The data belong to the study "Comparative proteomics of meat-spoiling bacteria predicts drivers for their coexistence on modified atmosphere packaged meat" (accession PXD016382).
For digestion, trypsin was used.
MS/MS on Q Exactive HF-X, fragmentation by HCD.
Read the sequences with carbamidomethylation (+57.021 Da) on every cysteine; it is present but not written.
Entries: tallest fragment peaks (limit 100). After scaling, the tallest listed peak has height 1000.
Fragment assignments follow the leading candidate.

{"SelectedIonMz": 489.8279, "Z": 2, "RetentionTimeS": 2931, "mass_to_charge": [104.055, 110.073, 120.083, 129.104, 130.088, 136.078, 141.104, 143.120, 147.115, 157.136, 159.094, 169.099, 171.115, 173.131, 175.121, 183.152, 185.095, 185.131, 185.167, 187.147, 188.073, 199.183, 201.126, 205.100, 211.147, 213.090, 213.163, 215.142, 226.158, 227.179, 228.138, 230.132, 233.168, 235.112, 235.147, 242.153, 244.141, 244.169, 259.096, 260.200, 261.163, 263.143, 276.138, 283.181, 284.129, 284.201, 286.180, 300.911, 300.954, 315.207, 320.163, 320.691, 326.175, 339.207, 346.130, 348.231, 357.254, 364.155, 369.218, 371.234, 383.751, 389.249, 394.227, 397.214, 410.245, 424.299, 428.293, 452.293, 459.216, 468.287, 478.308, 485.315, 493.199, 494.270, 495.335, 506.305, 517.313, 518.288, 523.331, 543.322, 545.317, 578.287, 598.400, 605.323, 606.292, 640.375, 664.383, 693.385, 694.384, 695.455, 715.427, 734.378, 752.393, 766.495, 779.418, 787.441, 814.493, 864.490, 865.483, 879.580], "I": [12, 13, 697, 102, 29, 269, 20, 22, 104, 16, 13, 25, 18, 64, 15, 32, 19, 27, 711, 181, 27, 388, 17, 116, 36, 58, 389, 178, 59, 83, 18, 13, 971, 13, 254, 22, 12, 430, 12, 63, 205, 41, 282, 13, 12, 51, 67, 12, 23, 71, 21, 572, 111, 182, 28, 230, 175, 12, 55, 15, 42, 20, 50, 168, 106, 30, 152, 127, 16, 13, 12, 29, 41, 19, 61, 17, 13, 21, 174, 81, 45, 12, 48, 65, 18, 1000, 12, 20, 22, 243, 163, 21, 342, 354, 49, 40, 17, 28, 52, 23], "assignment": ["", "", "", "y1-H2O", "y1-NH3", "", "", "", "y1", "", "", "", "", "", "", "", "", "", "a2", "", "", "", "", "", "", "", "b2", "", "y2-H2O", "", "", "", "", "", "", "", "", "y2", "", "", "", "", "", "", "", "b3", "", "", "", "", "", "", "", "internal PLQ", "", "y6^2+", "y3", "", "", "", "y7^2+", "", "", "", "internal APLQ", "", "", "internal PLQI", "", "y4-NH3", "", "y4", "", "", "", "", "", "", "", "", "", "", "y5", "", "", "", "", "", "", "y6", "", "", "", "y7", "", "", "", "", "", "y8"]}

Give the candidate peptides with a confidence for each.
VIAPLQIPK
Match confidence: high, 99%
Alternatives: -
Probably mixed in: LIFSEELK [z=2] - 227.179 (b2), 260.200 (y2), 518.288 (y4), 605.323 (y5), 752.393 (y6), 865.483 (y7)